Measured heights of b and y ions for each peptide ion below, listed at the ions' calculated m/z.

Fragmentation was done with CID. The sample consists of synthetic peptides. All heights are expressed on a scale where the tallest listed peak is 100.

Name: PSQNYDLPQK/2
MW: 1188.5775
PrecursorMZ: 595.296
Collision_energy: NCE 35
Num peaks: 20
185.09 4 b2
275.17 4 y2
313.15 7 b3
372.22 72 y3
382.20 1 y6^2
427.19 8 b4
439.22 1 y7^2
485.31 100 y4
503.25 10 y8^2
546.77 6 y9^2
590.26 2 b5
600.34 5 y5
705.28 82 b6
763.40 22 y6
818.37 26 b7
877.44 37 y7
915.42 3 b8
1005.50 25 y8
1043.48 7 b9
1092.53 24 y9

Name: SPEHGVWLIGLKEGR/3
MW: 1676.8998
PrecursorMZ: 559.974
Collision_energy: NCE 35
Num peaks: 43
175.12 2 y1
181.10 1 y3^2
185.09 6 b2
226.10 1 b4^2
232.14 26 y2
245.14 5 y4^2
254.61 1 b5^2
301.68 5 y5^2
304.15 1 b6^2
314.13 7 b3
330.20 25 y6^2
361.18 29 y3
386.74 19 y7^2
397.19 7 b7^2
443.28 9 y8^2
451.19 14 b4
489.28 37 y4
508.22 4 b5
510.27 5 b9^2
536.32 25 y9^2
538.78 8 b10^2
585.85 12 y10^2
602.36 16 y5
607.28 9 b6
614.36 76 y11^2
659.37 100 b12^2
659.38 100 y6
682.89 86 y12^2
723.89 34 b13^2
747.41 75 y13^2
752.40 5 b14^2
772.47 32 y7
793.36 12 b7
795.94 2 y14^2
885.55 8 y8
906.45 31 b8
1019.53 7 b9
1071.63 6 y9
1076.55 7 b10
1170.70 2 y10
1189.64 5 b11
1227.72 2 y11
1317.73 1 b12

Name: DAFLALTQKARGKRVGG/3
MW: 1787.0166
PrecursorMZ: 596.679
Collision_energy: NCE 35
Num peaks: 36
187.07 3 b2
232.13 1 y3
287.18 1 y6^2
334.14 19 b3
365.23 1 y7^2
388.23 1 y4
400.75 7 y8^2
447.22 5 b4
464.79 3 y9^2
494.78 2 b9^2
516.33 1 y5
518.26 7 b5
528.82 15 y10^2
530.30 1 b10^2
573.35 3 y6
579.35 27 y11^2
608.35 1 b11^2
631.34 2 b6
635.89 41 y12^2
636.86 39 b12^2
671.41 100 y13^2
727.95 99 y14^2
732.39 3 b7
778.95 1 b14^2
800.48 2 y8
801.48 36 y15^2
828.49 2 b15^2
857.00 3 b16^2
860.45 1 b8
928.58 1 y9
988.55 1 b9
1056.64 1 y10
1059.58 1 b10
1157.69 1 y11
1215.68 1 b11
1272.71 1 b12

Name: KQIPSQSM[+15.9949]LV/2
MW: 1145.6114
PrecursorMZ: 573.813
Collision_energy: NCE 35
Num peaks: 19
231.17 3 y2
257.16 2 b2
370.24 74 b3
378.21 1 y3
385.21 1 b7^2
458.73 8 b8^2
465.24 7 y4
467.30 2 b4
515.27 31 b9^2
554.33 2 b5
593.30 1 y5
680.33 2 y6
682.39 9 b6
769.42 2 b7
777.38 100 y7
890.47 4 y8
916.46 9 b8
1018.52 1 y9
1029.54 1 b9

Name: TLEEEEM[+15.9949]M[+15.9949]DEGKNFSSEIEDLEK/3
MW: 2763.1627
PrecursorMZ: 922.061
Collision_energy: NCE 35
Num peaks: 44
317.16 2 y5^2
344.18 2 b3
389.24 12 y3
438.22 6 y7^2
473.22 7 b4
504.27 3 y4
525.25 3 y9^2
602.27 9 b5
633.31 17 y5
719.86 21 y12^2
731.31 9 b6
746.39 15 y6
748.37 39 y13^2
784.81 18 b13^2
812.89 16 y14^2
858.34 100 b14^2
870.40 30 y15^2
875.44 31 y7
878.34 39 b7
901.86 25 b15^2
945.37 12 b16^2
962.47 38 y8
1009.90 37 b17^2
1017.44 15 y17^2
1025.38 5 b8
1049.50 73 y9
1066.44 53 b18^2
1081.96 44 y18^2
1130.96 8 b19^2
1140.41 10 b9
1146.48 46 y19^2
1188.47 12 b20^2
1196.57 14 y10
1211.00 31 y20^2
1245.01 7 b21^2
1269.45 21 b10
1275.52 100 y21^2
1326.47 8 b11
1438.71 2 y12
1454.57 1 b12
1495.73 2 y13
1568.61 5 b13
1624.77 3 y14
1715.68 3 b14